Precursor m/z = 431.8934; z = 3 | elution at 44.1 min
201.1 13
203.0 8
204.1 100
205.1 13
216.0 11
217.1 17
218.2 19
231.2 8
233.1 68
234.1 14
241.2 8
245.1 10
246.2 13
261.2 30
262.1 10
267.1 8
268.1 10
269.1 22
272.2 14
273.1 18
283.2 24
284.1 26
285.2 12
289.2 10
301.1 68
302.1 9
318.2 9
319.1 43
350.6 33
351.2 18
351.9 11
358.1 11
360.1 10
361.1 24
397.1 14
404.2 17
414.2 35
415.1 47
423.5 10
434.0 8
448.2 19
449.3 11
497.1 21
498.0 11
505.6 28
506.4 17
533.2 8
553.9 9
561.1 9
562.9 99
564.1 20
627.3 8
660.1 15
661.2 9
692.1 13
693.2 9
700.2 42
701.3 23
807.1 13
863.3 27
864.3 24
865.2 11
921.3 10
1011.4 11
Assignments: y2 (204.1) | y3 (319.1) | y6 (700.2) | y6^2 (350.6) | y7 (863.3) | y8^2 (505.6) | b3 (284.1) | y3-H2O (301.1) | y4-NH3 (415.1) | y6 13C (701.3)
Suggested sequence: GILFYHMIDGK
Estimated confidence: 99%
Elemental formula: C61H92N14O15S | Matched intensity: 33% | Bonds covered: 5 of 10 | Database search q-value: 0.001 | Protein's organism: Bacillus subtilis

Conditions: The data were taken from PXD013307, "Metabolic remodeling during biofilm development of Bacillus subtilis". In terms of species, the sample is from Bacillus subtilis subsp. subtilis NCIB 3610 = ATCC 6051 = DSM 10. The digest was prepared with trypsin. Fragmentation: HCD. The fragment scans are low resolution (about ±0.5 m/z).